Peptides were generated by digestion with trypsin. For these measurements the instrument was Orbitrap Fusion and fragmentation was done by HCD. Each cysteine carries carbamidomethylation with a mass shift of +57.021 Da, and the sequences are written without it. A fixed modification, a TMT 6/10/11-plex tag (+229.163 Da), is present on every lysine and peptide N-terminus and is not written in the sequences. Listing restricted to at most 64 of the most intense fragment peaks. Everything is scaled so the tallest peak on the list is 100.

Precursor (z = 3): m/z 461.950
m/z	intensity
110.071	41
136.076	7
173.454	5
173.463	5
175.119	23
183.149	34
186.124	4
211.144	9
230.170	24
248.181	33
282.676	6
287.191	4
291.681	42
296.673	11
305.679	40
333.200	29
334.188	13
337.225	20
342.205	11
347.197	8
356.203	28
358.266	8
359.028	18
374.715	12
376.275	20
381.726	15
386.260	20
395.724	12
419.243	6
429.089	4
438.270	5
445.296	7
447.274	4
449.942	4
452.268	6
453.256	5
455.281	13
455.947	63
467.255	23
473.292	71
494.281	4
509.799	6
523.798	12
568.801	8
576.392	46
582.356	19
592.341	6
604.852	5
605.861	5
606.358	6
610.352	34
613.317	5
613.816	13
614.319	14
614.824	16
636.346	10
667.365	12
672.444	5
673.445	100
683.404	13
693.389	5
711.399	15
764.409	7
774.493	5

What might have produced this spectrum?
GVSHTPISK
Probability correct: 0.99

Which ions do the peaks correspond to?
376.275,y1
576.392,y3
673.445,y4
337.225,y4 2+
774.493,y5
287.191,b1
386.260,b2
473.292,b3
610.352,b4
305.679,b4 2+
711.399,b5
356.203,b5 2+
447.274,y6-H2O 2+
455.281,b3-H2O
592.341,b4-H2O
296.673,b4-H2O 2+
693.389,b5-H2O
347.197,b5-H2O 2+
395.724,b6-H2O 2+
452.268,b7-H2O 2+
358.266,a2
445.296,a3
582.356,a4
683.404,a5
455.947,precursor-H2O 3+
183.149,int(PI-CO)
211.144,int(PI)
110.071,immonium H
230.170,cleaved tag

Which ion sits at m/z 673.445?
Peak m/z 673.445 -> y4: the last 4 residues (PISK), charge 1+.

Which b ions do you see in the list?
b1, b2, b3, b4 and b5.

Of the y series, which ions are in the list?
y1, y3, y4 and y5.

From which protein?
Golgi-associated RAB2 interactor protein 4 (GARIN4, Q8IYT1), residues 492 to 500.